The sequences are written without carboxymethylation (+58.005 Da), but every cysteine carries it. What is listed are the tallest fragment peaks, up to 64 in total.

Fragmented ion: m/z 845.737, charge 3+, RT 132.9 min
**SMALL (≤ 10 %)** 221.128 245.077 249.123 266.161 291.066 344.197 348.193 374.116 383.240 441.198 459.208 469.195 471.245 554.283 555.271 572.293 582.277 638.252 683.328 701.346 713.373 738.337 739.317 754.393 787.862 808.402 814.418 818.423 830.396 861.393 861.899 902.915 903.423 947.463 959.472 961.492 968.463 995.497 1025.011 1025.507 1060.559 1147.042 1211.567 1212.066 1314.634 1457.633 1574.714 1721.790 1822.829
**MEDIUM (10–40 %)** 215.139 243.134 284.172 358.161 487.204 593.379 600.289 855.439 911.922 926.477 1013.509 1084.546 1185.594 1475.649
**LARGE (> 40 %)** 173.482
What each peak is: 284.17 y2 +HK, 383.24 y3 +V, 593.38 y5 +PL, 754.39 y6 +C, 855.44 y7 +T, 926.48 y8 +A, 1013.51 y9 +S, 1084.55 y10 +A, 1185.59 y11 +T, 1314.63 y12 +E, 1475.65 y13 +C, 1574.71 y14 +V, 787.86 y14++, 1721.79 y15 +F, 861.39 y15++, 1822.83 y16 +T, 911.92 y16++, 968.46 y17++ +I, 1025.01 y18++ +L, 1147.04 y20++ +DE, 1211.57 y21++ +E, 243.13 b2 +IE, 358.16 b3 +D, 487.20 b4 +E, 600.29 b5 +L, 713.37 b6 +I, 814.42 b7 +T, 961.49 b8 +F, 1060.56 b9 +V, 266.16 y2-H2O, 995.50 y9-H2O, 1457.63 y13-H2O, 902.92 y16-H2O++, 469.20 b4-H2O, 582.28 b5-H2O, 215.14 a2, 459.21 a4, 572.29 a5, 221.13 internal TF-CO, 245.08 internal ED, 249.12 internal TF, 291.07 internal CE, 348.19 internal TFV, 374.12 internal EDE, 471.25 internal DELI, 861.90 y15++ isotope, 903.42 y16-H2O++ isotope, 1025.51 y18++ isotope, 1212.07 y21++ isotope
Potential peptides:
* IEDELITFVCETASATCPLVHK (secure, 99%)
Matched intensity: 73%
Cleavages seen: 19 of 21
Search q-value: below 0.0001
Observed mass: 2534.189 Da

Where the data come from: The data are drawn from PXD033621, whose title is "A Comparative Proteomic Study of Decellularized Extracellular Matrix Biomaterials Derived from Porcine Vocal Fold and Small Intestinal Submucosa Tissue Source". The origin of the sample is Sus scrofa. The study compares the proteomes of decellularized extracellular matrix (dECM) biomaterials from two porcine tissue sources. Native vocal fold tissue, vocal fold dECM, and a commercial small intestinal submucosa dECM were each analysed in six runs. Recorded for this sample: material: vocal fold; treatment: decellularized. Protein cleavage by trypsin. MS instrument: Orbitrap Fusion.